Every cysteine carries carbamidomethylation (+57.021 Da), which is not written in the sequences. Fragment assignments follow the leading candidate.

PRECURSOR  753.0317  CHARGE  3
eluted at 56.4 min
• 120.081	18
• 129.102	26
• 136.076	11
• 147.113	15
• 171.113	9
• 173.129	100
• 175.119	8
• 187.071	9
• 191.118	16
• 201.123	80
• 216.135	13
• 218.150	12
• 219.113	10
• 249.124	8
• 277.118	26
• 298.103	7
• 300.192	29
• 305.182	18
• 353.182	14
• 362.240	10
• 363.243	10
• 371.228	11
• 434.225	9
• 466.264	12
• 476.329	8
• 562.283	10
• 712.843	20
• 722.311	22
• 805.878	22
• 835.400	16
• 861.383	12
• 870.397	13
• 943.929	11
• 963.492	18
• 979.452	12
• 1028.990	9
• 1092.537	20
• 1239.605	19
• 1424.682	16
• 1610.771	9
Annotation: y1 (147.113), y2 (218.150), y3 (305.182), y4 (434.225), y5 (562.283), y6 (722.311), y7 (835.400), y8 (963.492), y9 (1092.537), y10 (1239.605), y12 (1424.682), y12^2 (712.843), y14^2 (805.878), y15^2 (870.397), y16^2 (943.929), y17^2 (979.452), y18^2 (1028.990), b2 (201.123), b3 (300.192), b4 (371.228), y1-H2O (129.102), a2 (173.129), int VA (171.113), int EG (187.071), int AF-CO (191.118), int AF (219.113), int FE-CO (249.124), int FE (277.118), imm(F) (120.081)
Matches:
1. SLVAFEGEGQFEKLCQESAK (confidence 99%)
Calculated monoisotopic mass: 2256.0732 Da | Precursor error: +0.0 ppm | Backbone bonds with an ion: 16 of 19 | Protein match: Histone-lysine N-methyltransferase NSD2 (NSD2, O96028) | Measured neutral mass: 2256.073 Da | Order not fixed by the main ion series: S1-L2, G7-E8, G9-Q10

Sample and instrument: Derived from Homo sapiens. The sample: clinical group: histologically normal; time: fetal; material: ovary; extract: basic reversed-phase peptide fractionation; method: basic reversed-phase fractionation, LTQ Orbitrap Elite; fraction: 09. Digestion protease: trypsin. The technique used to fragment the peptides was HCD.